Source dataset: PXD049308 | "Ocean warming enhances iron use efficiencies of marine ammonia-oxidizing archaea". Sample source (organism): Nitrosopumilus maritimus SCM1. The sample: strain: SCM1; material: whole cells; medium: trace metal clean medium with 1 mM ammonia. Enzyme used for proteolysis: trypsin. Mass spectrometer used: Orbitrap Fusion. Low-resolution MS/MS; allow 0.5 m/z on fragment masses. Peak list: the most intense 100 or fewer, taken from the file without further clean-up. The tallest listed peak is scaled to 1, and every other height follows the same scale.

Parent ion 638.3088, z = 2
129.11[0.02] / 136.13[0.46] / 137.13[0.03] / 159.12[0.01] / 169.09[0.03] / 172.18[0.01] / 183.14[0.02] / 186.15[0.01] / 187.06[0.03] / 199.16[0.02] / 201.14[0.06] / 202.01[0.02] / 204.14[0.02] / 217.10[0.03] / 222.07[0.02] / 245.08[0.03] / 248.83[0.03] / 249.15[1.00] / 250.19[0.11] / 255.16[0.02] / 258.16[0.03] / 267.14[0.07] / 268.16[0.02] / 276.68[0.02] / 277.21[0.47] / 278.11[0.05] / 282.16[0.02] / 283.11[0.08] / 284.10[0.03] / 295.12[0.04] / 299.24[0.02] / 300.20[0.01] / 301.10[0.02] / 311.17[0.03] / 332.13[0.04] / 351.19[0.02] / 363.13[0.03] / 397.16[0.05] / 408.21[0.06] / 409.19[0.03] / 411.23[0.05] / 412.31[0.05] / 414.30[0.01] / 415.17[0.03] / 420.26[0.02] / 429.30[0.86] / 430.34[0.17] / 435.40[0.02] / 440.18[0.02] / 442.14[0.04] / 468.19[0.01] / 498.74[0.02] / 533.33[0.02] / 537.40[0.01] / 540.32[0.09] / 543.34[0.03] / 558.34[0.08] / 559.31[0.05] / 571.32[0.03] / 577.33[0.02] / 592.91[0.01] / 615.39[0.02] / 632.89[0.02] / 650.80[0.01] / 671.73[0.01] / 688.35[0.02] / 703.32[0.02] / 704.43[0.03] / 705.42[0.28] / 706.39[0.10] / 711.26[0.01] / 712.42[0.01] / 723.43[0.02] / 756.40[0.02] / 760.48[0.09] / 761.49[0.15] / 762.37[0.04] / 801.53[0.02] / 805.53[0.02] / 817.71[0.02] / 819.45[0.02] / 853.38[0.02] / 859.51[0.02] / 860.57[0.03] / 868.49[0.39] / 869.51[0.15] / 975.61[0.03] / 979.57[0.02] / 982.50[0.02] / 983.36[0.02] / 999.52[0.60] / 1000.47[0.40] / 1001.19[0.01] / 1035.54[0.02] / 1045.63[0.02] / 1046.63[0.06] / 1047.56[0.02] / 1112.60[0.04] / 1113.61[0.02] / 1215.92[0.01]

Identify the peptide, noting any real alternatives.
YIMYFEPGQK [near certain]

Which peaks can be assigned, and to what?
y3+: 332.13
y4+: 429.30
y5+: 558.34
y6+: 705.42
y7+: 868.49
y8+: 999.52
b2+: 277.21
b3+: 408.21
b4+: 571.32
y1-H2O+: 129.11
y2-NH3+: 258.16
y4-H2O+: 411.23
y4-NH3+: 412.31
y5-H2O+: 540.32
a2+: 249.15
a4+: 543.34
a6+: 819.45
y4+ isotope: 430.34
y6+ isotope: 706.39
y7+ isotope: 869.51
y8+ isotope: 1000.47

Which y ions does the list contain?
y3, y4, y5, y6, y7 and y8.

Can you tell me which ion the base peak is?
m/z 249.15 is assigned as a2+, that is, the first 2 residues (YI), charge 1+, minus CO.

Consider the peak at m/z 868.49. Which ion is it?
It is y7+ at m/z 868.49: the last 7 residues (YFEPGQK), charge 1+.

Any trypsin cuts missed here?
Count: 0.